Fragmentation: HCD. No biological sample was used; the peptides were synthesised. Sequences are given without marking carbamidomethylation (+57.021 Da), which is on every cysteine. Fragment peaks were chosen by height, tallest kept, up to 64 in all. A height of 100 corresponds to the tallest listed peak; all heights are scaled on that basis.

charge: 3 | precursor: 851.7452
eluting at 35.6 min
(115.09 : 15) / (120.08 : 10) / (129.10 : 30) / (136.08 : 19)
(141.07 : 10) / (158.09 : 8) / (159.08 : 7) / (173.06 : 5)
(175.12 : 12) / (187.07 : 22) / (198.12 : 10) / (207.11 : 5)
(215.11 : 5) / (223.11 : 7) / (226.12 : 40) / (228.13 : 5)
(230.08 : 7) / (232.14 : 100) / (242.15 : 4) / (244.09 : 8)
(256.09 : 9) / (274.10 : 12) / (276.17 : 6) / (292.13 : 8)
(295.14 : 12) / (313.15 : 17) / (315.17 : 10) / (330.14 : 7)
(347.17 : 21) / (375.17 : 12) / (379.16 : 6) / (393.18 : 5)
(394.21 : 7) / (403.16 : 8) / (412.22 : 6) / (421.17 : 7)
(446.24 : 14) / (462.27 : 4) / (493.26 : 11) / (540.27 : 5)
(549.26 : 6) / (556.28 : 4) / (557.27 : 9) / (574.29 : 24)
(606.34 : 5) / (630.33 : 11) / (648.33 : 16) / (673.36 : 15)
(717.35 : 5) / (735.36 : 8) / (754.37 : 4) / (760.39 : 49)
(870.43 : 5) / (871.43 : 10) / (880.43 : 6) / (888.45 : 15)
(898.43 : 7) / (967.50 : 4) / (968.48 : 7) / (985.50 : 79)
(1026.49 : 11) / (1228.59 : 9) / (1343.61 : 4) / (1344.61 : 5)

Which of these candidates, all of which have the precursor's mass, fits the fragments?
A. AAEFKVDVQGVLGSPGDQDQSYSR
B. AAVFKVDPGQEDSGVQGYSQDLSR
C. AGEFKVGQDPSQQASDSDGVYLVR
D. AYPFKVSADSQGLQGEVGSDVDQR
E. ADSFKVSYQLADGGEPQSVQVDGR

E - ADSFKVSYQLADGGEPQSVQVDGR.

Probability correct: 99%
Fragment assignments: 120.08 is imm F, 136.08 is imm Y, 158.09 is y1-NH3, 159.08 is a2, 173.06 is DG internal, 175.12 is y1, 187.07 is b2, 198.12 is PQ-CO internal, 215.11 is y2-NH3, 226.12 is PQ internal, 228.13 is VQ internal, 230.08 is DGG internal, 232.14 is y2, 242.15 is QL internal, 244.09 is ADG internal, 256.09 is b3-H2O, 274.10 is b3, 276.17 is FK internal, 292.13 is YQ internal, 295.14 is PQS-H2O internal, 313.15 is PQS internal, 315.17 is QSV internal, 330.14 is y3-NH3, 347.17 is y3, 379.16 is SYQ internal, 393.18 is a4, 403.16 is b4-H2O, 412.22 is PQSV internal, 421.17 is b4, 446.24 is y4, 462.27 is SFKV internal, 493.26 is y9^2, 549.26 is b5, 556.28 is y5-H2O, 557.27 is y5-NH3, 574.29 is y5, 630.33 is b6-H2O, 648.33 is b6, 673.36 is y6, 717.35 is b7-H2O, 735.36 is b7, 760.39 is y7, 870.43 is y8-H2O, 871.43 is y8-NH3, 888.45 is y8, 898.43 is b8, 967.50 is y9-H2O, 968.48 is y9-NH3, 985.50 is y9, 1026.49 is b9, 1228.59 is y12, 1343.61 is y13, 1344.61 is y13 iso1